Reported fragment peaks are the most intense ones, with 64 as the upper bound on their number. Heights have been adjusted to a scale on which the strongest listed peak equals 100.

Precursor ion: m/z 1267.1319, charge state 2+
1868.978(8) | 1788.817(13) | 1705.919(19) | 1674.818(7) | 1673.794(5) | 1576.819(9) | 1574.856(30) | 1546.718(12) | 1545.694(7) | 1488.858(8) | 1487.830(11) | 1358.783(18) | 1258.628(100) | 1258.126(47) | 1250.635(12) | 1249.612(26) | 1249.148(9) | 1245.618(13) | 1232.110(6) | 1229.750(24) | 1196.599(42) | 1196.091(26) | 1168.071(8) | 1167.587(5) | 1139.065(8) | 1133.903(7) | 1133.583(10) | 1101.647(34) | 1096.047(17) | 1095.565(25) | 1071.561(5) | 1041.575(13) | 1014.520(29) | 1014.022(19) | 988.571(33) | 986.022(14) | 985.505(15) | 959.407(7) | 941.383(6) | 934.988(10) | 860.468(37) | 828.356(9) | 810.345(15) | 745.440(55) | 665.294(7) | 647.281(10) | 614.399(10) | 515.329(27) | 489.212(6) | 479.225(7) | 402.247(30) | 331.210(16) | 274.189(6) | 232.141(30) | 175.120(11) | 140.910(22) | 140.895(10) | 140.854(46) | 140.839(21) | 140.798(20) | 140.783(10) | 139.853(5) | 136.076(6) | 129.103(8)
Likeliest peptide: AAGGSYGTYMSEEKLKDMVLAVGR (prob. 0.99)
Modified residues: none | Chemical formula: C109H177N29O36S2 | Precursor mass error: +5.5 ppm | Explained intensity: 71% | Order not shown by the fragments: none
Peak labels:
- imm Y, 136.076
- y1, 175.120
- y2, 232.141
- y3, 331.210
- y4, 402.247
- b6-H2O, 489.212
- y5, 515.329
- y6, 614.399
- b8-H2O, 647.281
- b8, 665.294
- y7, 745.440
- b9-H2O, 810.345
- b9, 828.356
- y8, 860.468
- y16^2, 934.988
- b10-H2O, 941.383
- b10, 959.407
- y17^2, 985.505
- y9, 988.571
- y18^2, 1014.022
- y18^2+i, 1014.520
- y19^2, 1095.565
- y10, 1101.647
- y20^2, 1139.065
- y21^2, 1167.587
- y22^2, 1196.091
- y22^2+i, 1196.599
- y11, 1229.750
- precursor-H2O^2, 1258.126
- precursor-NH3^2, 1258.628
- y12, 1358.783
- y13, 1487.830
- b15, 1545.694
- y14, 1574.856
- b16, 1673.794
- y15, 1705.919
- b17, 1788.817
- y16, 1868.978

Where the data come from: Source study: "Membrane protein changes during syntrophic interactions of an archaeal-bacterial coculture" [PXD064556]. Species in the dataset: Nitratidesulfovibrio vulgaris str. Hildenborough and Methanococcus maripaludis S2. The sample: treatment: monoculture; material: whole cells; medium: CCMA medium, anaerobic, 37 °C; time: stationary phase. Proteolysis was carried out with trypsin. The peptide ions were fragmented by HCD; the mass spectrometer was Orbitrap Exploris 480.